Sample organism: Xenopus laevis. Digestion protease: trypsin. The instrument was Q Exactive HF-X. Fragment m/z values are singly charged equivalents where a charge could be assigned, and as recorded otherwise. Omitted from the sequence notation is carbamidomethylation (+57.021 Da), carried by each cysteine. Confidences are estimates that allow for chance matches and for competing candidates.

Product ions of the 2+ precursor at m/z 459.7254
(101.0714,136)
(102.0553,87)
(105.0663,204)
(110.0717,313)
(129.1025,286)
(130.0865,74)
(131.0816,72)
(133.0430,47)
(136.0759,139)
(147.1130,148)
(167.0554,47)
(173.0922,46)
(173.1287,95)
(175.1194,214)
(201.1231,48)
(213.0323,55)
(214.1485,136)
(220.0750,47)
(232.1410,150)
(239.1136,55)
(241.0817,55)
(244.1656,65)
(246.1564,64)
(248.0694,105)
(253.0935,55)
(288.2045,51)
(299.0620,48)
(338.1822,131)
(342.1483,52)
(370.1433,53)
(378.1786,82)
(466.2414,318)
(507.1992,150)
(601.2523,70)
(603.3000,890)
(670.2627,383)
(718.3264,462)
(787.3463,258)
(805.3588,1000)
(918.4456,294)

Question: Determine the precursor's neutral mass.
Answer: 917.436 Da, i.e. (m/z − 1.00728) × 2.

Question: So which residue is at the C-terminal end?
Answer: Residue: arginine (R).

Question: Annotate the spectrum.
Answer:
175.1194 y1+ +R
338.1822 y2+ +Y
466.2414 y3+ +Q
603.3000 y4+ +H
718.3264 y5+ +D
805.3588 y6+ +S
201.1231 b2+ +LS
787.3463 y6-H2O+
173.1287 a2+
918.4456 prec+
253.0935 internal DH
101.0714 immonium Q
110.0717 immonium H
136.0759 immonium Y

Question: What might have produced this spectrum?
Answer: {"LSDHQYR": "secure, 99%"}